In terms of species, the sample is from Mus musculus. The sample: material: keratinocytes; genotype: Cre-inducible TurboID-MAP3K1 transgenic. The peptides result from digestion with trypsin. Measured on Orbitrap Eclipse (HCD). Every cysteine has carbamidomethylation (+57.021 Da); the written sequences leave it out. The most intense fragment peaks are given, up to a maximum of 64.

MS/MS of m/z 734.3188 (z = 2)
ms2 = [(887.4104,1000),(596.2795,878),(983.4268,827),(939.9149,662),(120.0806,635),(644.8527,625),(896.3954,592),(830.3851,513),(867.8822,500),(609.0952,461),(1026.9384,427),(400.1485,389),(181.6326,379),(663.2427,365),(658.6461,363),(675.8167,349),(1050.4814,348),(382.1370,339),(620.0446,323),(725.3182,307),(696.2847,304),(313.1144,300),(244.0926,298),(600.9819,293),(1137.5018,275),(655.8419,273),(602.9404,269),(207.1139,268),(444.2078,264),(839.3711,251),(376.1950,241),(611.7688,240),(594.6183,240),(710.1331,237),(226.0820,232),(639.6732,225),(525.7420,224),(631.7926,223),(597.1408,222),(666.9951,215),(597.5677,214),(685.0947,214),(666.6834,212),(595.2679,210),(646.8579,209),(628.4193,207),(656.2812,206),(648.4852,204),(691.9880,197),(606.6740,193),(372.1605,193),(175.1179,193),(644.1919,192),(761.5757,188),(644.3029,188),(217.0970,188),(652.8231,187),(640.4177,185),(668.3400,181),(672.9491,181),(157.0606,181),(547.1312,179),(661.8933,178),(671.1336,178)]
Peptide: (+27.99)-QSSSYGPHGYGSGR [90%]
Chemical formula: C61H86N20O23; Bond coverage: 9 of 13; Protein: Hornerin (HRNR, Q86YZ3); Residues: 554-567; Species: Homo sapiens; Stretches of unproven order: P7-H8, G9-Y10, G11-G13
Matched peaks: 157.06 = b(1) | 175.12 = y(1) | 226.08 = b(2)-H2O | 244.09 = b(2) | 313.11 = b(3)-H2O | 376.20 = y(4) | 400.15 = b(4)-H2O | 444.21 = y(9)++ | 525.74 = y(10)++ | 596.28 = y(6) | 656.28 = y(13)++ | 725.32 = parent-H2O++ | 830.39 = y(8) | 887.41 = y(9) | 1050.48 = y(10) | 1137.50 = y(11)